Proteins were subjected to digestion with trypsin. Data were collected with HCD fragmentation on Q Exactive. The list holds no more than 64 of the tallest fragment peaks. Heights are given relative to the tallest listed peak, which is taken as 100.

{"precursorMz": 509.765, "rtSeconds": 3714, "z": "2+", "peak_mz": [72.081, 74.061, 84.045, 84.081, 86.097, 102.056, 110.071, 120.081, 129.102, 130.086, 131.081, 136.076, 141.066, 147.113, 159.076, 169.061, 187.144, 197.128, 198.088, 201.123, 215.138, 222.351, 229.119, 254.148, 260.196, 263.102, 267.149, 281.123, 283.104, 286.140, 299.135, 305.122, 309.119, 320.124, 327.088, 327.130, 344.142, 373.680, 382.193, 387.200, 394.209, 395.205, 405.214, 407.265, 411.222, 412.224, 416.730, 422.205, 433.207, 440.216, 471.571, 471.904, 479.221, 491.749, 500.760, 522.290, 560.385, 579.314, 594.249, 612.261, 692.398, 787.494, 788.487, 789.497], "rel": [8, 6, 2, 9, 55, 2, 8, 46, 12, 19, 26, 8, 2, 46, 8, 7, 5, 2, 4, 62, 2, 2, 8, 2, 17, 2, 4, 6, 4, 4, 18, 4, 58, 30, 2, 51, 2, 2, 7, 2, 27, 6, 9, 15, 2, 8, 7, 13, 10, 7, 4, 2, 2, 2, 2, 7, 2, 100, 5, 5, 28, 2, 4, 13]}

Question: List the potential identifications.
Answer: [-17.0265]-QGGTLGDFIK
Estimated confidence: 0.99
Alternative assignments: none in contention

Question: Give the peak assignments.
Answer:
| m/z | ion |
|---|---|
| 74.061 | immonium T |
| 84.045 | a1 |
| 84.081 | immonium K-NH3 |
| 86.097 | immonium L/I |
| 120.081 | immonium F |
| 129.102 | y1-H2O |
| 130.086 | y1-NH3 |
| 131.081 | int. GT-CO |
| 141.066 | a2 |
| 147.113 | y1 |
| 159.076 | int. GT |
| 169.061 | b2 |
| 187.144 | int. TL-CO |
| 197.128 | int. TL-H2O |
| 198.088 | a3 |
| 215.138 | int. TL |
| 260.196 | y2 |
| 263.102 | int. DF |
| 286.140 | int. LGD |
| 299.135 | a4 |
| 309.119 | b4-H2O |
| 320.124 | int. GDF |
| 327.130 | b4 |
| 407.265 | y3 |
| 416.730 | y8-H2O 2+ |
| 422.205 | b5-H2O |
| 433.207 | int. LGDF |
| 440.216 | b5 |
| 479.221 | b6-H2O |
| 500.760 | precursor-H2O 2+ |
| 522.290 | y4 |
| 579.314 | y5 |
| 594.249 | b7-H2O |
| 612.261 | b7 |
| 692.398 | y6 |

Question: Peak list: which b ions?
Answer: b2, b4, b5 and b7.

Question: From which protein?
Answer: Glutathione peroxidase (PSYICH_LOCUS2376, A0A9P0CMV6), residues 170 to 179 (shared; other genes: 1).

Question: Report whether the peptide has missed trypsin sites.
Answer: Zero missed sites.

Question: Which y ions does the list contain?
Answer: y1, y2, y3, y4, y5 and y6.